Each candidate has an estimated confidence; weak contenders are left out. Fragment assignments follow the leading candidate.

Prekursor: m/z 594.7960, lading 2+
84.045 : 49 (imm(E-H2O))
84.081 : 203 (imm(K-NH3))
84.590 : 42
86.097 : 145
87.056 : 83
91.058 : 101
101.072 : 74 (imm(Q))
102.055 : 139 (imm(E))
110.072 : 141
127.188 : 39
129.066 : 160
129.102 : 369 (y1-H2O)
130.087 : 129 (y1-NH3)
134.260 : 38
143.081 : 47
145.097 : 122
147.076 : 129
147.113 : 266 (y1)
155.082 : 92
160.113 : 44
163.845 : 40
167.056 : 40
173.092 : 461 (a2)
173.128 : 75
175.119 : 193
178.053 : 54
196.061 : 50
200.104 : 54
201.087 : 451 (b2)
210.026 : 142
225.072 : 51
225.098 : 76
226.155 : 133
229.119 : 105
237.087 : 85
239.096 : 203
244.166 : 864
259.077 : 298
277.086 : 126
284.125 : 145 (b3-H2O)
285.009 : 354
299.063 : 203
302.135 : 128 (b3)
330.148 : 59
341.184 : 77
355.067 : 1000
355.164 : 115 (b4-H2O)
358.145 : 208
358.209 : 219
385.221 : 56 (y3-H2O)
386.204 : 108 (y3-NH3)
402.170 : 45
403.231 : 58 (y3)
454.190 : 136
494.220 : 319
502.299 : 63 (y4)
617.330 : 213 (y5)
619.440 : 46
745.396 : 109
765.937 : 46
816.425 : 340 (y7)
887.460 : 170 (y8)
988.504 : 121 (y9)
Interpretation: AETAAQDVQQK
Match probability: 99%
Competing matches: none
Molecular formula: C48H81N15O20
Theoretical neutral mass: 1187.5782 Da
Mass error: -0.7 ppm
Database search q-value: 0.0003
From protein: Protein ZEO1 (ZEO1, Q08245)
Species: Saccharomyces cerevisiae

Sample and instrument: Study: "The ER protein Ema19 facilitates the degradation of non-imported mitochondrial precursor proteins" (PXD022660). The study's record names Chlamydomonas reinhardtii and Saccharomyces cerevisiae. The sample: material: cell lysate; medium: full medium with 2% glucose; extract: GFP-Trap co-immunoprecipitation, on-bead tryptic digest. The proteins were cleaved with trypsin. Which instrument? Q Exactive HF. The peak lists were processed by MaxQuant, which moves fragments of known charge to their 1+ m/z.